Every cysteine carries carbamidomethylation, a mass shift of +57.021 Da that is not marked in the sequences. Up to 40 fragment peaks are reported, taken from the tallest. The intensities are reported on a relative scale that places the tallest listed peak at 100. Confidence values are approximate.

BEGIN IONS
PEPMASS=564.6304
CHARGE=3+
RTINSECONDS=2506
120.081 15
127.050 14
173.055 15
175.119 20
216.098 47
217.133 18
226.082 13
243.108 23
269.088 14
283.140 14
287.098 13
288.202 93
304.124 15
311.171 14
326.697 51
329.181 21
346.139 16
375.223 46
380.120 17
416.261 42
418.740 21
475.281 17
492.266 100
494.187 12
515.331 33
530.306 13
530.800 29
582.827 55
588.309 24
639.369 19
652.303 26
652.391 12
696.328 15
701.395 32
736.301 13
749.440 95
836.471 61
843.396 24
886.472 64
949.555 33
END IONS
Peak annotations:
173.055  b2
175.119  y1
216.098  int SQ
243.108  int NQ
269.088  b3-H2O
287.098  b3
288.202  y2
311.171  int QLS-H2O
326.697  y6(2+)
329.181  int QLS
375.223  y7(2+)
416.261  y4
418.740  y8(2+)
475.281  y9(2+)
515.331  y5
530.306  y10-H2O(2+)
530.800  y10-NH3(2+)
582.827  y11(2+)
639.369  y12(2+)
652.391  y6
749.440  y7
836.471  y8
949.555  y9
Candidate: GDNQLSQLSPHVGALR (99%)
Theoretical neutral mass: 1690.8751 Da
Precursor mass error: -3.4 ppm
Matched intensity: 65%
Backbone bonds with an ion: 12 of 15
Protein: Volume-regulated anion channel subunit LRRC8E (LRRC8E, Q6NSJ5)
Species: Homo sapiens

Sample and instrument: The biological material was derived from Homo sapiens. The peptide ions were fragmented by HCD.